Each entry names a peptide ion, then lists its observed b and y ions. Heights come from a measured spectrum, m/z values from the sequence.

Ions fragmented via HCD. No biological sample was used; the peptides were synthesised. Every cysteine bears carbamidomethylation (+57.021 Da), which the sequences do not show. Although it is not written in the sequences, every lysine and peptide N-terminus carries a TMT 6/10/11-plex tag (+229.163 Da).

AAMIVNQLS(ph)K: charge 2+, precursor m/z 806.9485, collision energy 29
301.207   0.490 b1
372.244   0.590 b2
376.276   0.640 y1
503.285   1.000 b3
543.274   0.070 y2
616.369   0.930 b4
715.437   0.530 b5
829.480   0.240 b6
898.460   0.040 y5
957.539   0.280 b7
997.528   0.040 y6
1070.623   0.100 b8
1241.653   0.040 y8

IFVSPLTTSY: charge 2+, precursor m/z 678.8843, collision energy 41
182.081   0.170 y1
269.113   0.140 y2
343.254   0.310 b1
490.323   0.490 b2
589.391   0.480 b3
676.423   1.000 b4
773.476   0.040 b5
886.560   0.150 b6
987.608   0.020 b7

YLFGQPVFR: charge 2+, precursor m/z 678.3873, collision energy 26
175.119   0.880 y1
322.187   0.100 y2
393.234   0.970 b1
506.318   0.690 b2
518.309   0.340 y4
653.386   0.490 b3
703.389   0.520 y6
710.407   0.130 b4
838.466   1.000 b5
850.457   0.650 y7
963.541   0.730 y8
1034.587   0.370 b7
1181.656   0.320 b8

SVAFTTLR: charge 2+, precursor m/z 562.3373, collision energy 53
175.119   0.980 y1
288.203   0.150 y2
317.202   0.860 b1
389.251   0.030 y3
416.271   0.840 b2
487.308   1.000 b3
490.298   0.030 y4
634.376   0.200 b4
637.367   0.020 y5
708.404   0.020 y6
735.424   0.030 b5

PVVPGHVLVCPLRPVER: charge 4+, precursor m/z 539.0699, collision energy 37
175.119   0.330 y1
408.750   0.290 b6++
426.291   0.360 b2
433.764   0.050 y7++
458.284   0.120 b7++
492.282   0.150 y12+++
500.283   0.120 y4
513.779   0.110 y8++
514.826   0.050 b8++
525.360   0.530 b3
543.640   0.100 y14+++
563.313   0.240 y9++
617.373   0.020 b15+++
619.856   1.000 y10++
644.376   0.020 b10++
660.387   0.040 b16+++
669.390   0.860 y11++
679.434   0.670 b5
737.919   0.070 y12++
766.430   0.150 y13++
814.956   0.190 y14++
864.491   0.030 y15++

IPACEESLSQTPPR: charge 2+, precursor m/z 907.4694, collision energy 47
175.119   0.859 y1
272.172   0.310 y2
343.254   1.000 b1
369.224   0.901 y3
440.307   0.070 b2
470.272   0.127 y4
511.344   0.183 b3
598.331   0.056 y5
671.375   0.113 b4
685.363   0.099 y6
798.447   0.042 y7
800.417   0.085 b5
885.479   0.127 y8
929.460   0.042 b6
1014.521   0.056 y9
1016.492   0.028 b7
1143.564   0.014 y10
1303.595   0.014 y11
1374.632   0.028 y12
1471.685   0.042 y13

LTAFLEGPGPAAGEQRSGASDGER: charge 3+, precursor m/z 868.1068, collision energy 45
175.119   0.630 y1
181.095   0.030 y3++
304.162   0.030 y2
343.254   0.410 b1
361.183   1.000 y3
444.302   0.410 b2
476.210   0.030 y4
515.339   0.610 b3
531.750   0.050 y10++
563.242   0.050 y5
624.782   0.010 y12++
634.279   0.040 y6
660.300   0.020 y13++
662.407   0.660 b4
691.301   0.090 y7
744.345   0.020 y15++
775.492   0.240 b5
778.333   0.160 y8
821.382   0.040 y17++
849.893   0.070 y18++
904.534   0.170 b6
914.414   0.010 y19++
961.556   0.170 b7
970.956   0.010 y20++
1044.491   0.020 y21++
1062.492   0.010 y10
1115.630   0.050 b9

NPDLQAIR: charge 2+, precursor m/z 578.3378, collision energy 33
175.119   0.550 y1
288.203   0.040 y2
344.213   0.760 b1
359.240   0.040 y3
406.735   0.020 y7++
441.266   0.030 b2
487.299   0.030 y4
556.293   0.910 b3
600.383   1.000 y5
669.377   0.150 b4
715.410   0.030 y6
797.435   0.220 b5
812.462   0.560 y7
868.473   0.290 b6
981.557   0.160 b7

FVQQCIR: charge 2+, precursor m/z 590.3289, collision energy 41
175.119   1.000 y1
288.203   0.110 y2
377.239   0.510 b1
448.234   0.100 y3
476.307   0.630 b2
576.292   0.080 y4
604.366   0.640 b3
732.424   0.330 b4
803.419   0.320 y6
892.455   0.150 b5

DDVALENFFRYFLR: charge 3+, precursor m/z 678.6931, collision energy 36
175.119   0.840 y1
288.203   0.060 y2
345.197   0.150 b1
435.271   0.090 y3
460.224   0.510 b2
524.790   0.030 y7++
559.292   0.400 b3
581.811   0.550 y8++
598.335   0.280 y4
630.330   1.000 b4
646.333   0.030 y9++
702.875   0.050 y10++
718.872   0.180 b10++
738.393   0.200 y11++
743.414   0.510 b5
787.928   0.560 y12++
800.404   0.170 b11++
845.441   0.320 y13++
872.456   0.440 b6
873.938   0.460 b12++
930.480   0.330 b13++
986.499   0.260 b7
1133.568   0.070 b8
1280.636   0.040 b9

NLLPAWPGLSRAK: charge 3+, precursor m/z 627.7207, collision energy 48
344.213   1.000 b1
345.727   0.010 y4++
376.276   0.180 y1
447.313   0.200 y2
457.297   0.870 b2
479.306   0.130 y7++
570.381   0.610 b3
572.345   0.040 y8++
603.414   0.010 y3
607.864   0.020 y9++
656.390   0.090 y10++
667.434   0.060 b4
690.446   0.020 y4
738.471   0.130 b5
860.552   0.030 y6
924.550   0.010 b6
957.604   0.180 y7
1143.684   0.020 y8
1214.721   0.030 y9
1311.773   0.110 y10

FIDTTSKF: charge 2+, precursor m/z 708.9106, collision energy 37
377.239   0.720 b1
490.323   0.280 b2
523.344   0.200 y2
605.350   1.000 b3
610.376   0.280 y3
626.371   0.180 b7++
706.397   0.210 b4
711.424   0.220 y4
807.445   0.170 b5
812.472   0.600 y5
894.477   0.120 b6
927.498   0.350 y6
1040.583   0.350 y7

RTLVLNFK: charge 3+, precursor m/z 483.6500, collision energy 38
193.639   0.090 b1++
244.163   0.270 b2++
262.176   0.060 y2++
300.705   0.350 b3++
350.239   0.420 b4++
376.276   0.940 y1
386.271   0.060 b1
406.781   0.330 b5++
425.273   0.020 y5++
463.803   0.440 b6++
487.319   0.020 b2
523.344   0.990 y2
537.337   0.080 b7++
600.403   0.170 b3
637.387   1.000 y3
699.471   0.330 b4
750.471   0.330 y4
812.556   0.100 b5
849.540   0.050 y5
926.598   0.150 b6
962.624   0.050 y6
1073.667   0.030 b7

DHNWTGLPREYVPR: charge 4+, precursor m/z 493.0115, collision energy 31
175.119   0.050 y1
241.632   0.160 b2++
272.172   0.050 y2
298.653   0.420 b3++
345.197   0.160 b1
371.240   0.010 y3
391.693   0.090 b4++
442.217   0.020 b5++
458.754   0.140 y7++
470.727   0.020 b6++
482.256   0.400 b2
515.296   0.040 y8++
534.303   0.040 y4
542.283   0.010 y13+++
543.806   0.810 y9++
594.330   1.000 y10++
596.299   0.240 b3
663.346   0.040 y5
687.370   0.390 y11++
744.391   0.090 y12++
799.899   0.010 b11++
916.500   0.030 y7